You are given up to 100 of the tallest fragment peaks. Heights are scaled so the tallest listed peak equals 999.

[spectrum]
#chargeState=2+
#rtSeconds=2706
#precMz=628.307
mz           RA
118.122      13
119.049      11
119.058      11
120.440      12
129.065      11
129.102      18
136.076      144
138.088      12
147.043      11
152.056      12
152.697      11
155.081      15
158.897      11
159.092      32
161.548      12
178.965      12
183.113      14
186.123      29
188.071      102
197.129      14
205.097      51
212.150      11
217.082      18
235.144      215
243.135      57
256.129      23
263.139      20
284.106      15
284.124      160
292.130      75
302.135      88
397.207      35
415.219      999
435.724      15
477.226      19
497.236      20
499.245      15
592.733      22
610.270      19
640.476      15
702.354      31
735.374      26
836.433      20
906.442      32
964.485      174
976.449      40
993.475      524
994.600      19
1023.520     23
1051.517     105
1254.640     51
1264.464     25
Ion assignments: 205.097: y1 +W; 292.130: y2 +S; 906.442: y7; 993.475: y8 +S; 497.236: y8(2+); 263.139: b2 +YV; 735.374: b6; 836.433: b7 +T; 964.485: b8 +Q; 1051.517: b9 +S; 976.449: y8-17; 235.144: a2; 1023.520: a9; 136.076: Imm-Y; 159.092: Imm-W
Plausible peptides:
#1 YVSTRQTQSW 0.99
Modified residues: none
Monoisotopic mass: 1254.5993 Da
Bond coverage: 6 of 9
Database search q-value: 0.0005
Organism: Homo sapiens
Precursor neutral mass: 1254.599 Da

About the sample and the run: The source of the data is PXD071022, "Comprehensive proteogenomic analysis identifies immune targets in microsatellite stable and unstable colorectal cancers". Sampled organism(s): Homo sapiens. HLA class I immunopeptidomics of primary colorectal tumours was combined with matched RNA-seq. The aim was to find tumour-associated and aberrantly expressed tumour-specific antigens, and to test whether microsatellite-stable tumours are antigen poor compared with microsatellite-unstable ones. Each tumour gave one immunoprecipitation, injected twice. Conditions of this sample: material: primary tumor tissue (large intestine); clinical group: colorectal adenocarcinoma; extract: HLA class I peptides (W6/32 immunoprecipitation). Proteolytic digestion was not part of the sample preparation. MS/MS acquired on Orbitrap Ascend.